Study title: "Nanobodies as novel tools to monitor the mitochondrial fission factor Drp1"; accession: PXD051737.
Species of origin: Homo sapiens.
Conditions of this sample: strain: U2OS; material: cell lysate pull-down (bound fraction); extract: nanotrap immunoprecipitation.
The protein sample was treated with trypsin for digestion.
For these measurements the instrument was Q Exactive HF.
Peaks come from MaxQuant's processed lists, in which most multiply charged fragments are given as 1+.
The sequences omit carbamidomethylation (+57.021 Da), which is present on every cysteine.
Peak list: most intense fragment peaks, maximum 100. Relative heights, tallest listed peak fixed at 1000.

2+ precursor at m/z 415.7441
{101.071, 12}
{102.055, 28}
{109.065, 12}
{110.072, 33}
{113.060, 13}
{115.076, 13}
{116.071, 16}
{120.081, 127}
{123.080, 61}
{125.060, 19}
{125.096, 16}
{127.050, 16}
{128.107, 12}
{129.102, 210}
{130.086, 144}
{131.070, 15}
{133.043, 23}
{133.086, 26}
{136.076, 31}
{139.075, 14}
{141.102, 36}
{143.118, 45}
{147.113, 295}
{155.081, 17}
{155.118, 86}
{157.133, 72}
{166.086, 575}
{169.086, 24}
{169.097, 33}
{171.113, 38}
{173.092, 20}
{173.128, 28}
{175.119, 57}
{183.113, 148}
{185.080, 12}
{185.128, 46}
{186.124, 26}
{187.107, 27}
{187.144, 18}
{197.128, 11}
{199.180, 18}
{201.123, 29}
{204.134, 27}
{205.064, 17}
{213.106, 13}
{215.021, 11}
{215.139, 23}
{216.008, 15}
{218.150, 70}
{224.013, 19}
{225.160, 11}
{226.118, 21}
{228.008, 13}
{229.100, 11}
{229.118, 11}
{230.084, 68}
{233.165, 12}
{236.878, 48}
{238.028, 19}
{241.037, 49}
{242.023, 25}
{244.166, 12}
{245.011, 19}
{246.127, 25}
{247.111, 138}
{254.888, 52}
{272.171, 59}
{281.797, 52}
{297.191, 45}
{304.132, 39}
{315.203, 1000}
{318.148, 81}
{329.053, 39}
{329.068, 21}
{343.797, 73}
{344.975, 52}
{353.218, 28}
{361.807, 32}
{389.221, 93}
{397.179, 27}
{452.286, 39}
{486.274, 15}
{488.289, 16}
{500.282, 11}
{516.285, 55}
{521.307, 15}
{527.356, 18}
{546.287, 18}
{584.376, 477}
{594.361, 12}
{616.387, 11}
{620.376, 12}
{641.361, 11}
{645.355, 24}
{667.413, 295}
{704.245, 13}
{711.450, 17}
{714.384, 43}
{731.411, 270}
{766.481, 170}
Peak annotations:
- 147.113: y1 +K
- 218.150: y2 +A
- 315.203: y3 +P
- 527.356: y5 +LV
- 584.376: y6 +G
- 731.411: y7 +M[+15.9949]
- 247.111: b2 +VM[+15.9949]
- 304.132: b3 +G
- 516.285: b5 +LV
- 129.102: y1-H2O
- 130.086: y1-NH3
- 201.123: y2-NH3
- 297.191: y3-H2O
- 667.413: y7-CH4SO
- 714.384: y7-NH3
- 183.113: b2-CH4SO
- 229.100: b2-H2O
- 353.218: b4-CH4SO
- 452.286: b5-CH4SO
- 620.376: b7-CH4SO
- 488.289: a5
- 141.102: internal-PA-CO
- 143.118: internal-GL-CO
- 169.097: internal-PA
- 171.113: internal-GL
- 197.128: internal-VP
- 205.064: internal-M[+15.9949]G
- 318.148: internal-M[+15.9949]GL
Proposed peptide: VM[+15.9949]GLVPAK - 99%
Modifications: oxidation on M2; Intensity explained: 57%; Species: Homo sapiens; Order not fixed by the main ion series: L4-V5